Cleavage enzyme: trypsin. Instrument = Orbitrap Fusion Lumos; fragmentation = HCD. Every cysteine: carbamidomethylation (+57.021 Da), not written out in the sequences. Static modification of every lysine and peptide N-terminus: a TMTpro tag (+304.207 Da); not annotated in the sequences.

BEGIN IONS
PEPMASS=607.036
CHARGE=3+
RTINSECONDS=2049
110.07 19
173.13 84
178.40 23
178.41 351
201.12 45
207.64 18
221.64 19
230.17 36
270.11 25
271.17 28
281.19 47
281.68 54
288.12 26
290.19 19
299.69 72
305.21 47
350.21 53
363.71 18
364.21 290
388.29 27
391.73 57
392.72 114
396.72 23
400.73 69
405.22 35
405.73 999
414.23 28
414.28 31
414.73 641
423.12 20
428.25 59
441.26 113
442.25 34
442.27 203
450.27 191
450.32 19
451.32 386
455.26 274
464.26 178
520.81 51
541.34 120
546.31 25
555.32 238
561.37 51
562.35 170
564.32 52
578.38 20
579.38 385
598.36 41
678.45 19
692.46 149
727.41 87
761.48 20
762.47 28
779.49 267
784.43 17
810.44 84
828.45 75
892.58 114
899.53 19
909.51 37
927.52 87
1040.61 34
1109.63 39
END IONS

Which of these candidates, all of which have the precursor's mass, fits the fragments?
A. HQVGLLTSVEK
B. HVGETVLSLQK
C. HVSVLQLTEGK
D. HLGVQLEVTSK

The answer is HVGETVLSLQK, option B. b and y ions that find a matching peak: 3 for A, 21 for B, 5 for C and 3 for D.

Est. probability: 0.99
Annotated peaks:
  451.32 y1
  579.38 y2
  290.19 y2^2
  692.46 y3
  779.49 y4
  892.58 y5
  442.27 b1
  221.64 b1^2
  541.34 b2
  271.17 b2^2
  598.36 b3
  299.69 b3^2
  727.41 b4
  364.21 b4^2
  828.45 b5
  414.73 b5^2
  927.52 b6
  464.26 b6^2
  1040.61 b7
  520.81 b7^2
  564.32 b8^2
  561.37 y2-H2O
  562.35 y2-NH3
  281.68 y2-NH3^2
  761.48 y4-H2O
  762.47 y4-NH3
  810.44 b5-H2O
  405.73 b5-H2O^2
  909.51 b6-H2O
  455.26 b6-H2O^2
  1109.63 b8-H2O
  555.32 b8-H2O^2
  414.28 a1
  899.53 a6
  173.13 internal TV-CO
  201.12 internal TV
  270.11 internal GET-H2O
  288.12 internal GET
  110.07 imm H
  305.21 intact tag